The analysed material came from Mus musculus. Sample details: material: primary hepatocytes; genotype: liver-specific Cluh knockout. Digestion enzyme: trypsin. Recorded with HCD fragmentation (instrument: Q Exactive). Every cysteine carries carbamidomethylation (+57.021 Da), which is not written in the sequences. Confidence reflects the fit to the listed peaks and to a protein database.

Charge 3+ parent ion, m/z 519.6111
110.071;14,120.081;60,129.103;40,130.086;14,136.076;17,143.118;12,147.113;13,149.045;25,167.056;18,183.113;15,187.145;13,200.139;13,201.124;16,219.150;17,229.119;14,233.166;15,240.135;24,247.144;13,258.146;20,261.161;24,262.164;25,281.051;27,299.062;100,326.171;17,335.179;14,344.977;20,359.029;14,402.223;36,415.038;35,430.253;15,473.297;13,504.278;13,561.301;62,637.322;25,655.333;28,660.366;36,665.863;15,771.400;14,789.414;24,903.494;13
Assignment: LDTPDLLEVGTQQK, probability 99%
Chemical formula: C67H113N17O25
Mass error: +1.4 ppm
Protein: Intercellular adhesion molecule 1 (Icam1, P13597)
Observed mass: 1555.811 Da
Fragment matches: 129.103 -> y1-H2O | 130.086 -> y1-NH3 | 147.113 -> y1 | 201.124 -> a2 | 229.119 -> b2 | 258.146 -> y2-NH3 | 326.171 -> int PDL | 504.278 -> y4 | 561.301 -> y5 | 637.322 -> b6-H2O | 655.333 -> b6 | 660.366 -> y6 | 771.400 -> y7-H2O | 789.414 -> y7